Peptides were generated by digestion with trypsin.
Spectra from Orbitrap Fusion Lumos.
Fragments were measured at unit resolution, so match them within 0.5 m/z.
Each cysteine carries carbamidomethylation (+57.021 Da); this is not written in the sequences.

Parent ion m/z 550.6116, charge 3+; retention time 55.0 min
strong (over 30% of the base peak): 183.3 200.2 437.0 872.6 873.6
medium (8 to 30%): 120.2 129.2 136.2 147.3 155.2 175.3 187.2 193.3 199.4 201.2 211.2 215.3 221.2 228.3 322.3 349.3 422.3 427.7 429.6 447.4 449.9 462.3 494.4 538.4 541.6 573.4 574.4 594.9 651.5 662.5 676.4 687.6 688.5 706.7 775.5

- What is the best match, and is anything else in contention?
  GYQLLNDAVNDSGKR
ID confidence: 99%

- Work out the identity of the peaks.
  {"136.2": "Imm-Y", "175.3": "y1", "193.3": "a2", "221.2": "b2", "349.3": "b3", "447.4": "y4", "462.3": "b4", "538.4": "y10²⁺", "594.9": "y11²⁺", "651.5": "y12²⁺", "676.4": "y6", "775.5": "y7"}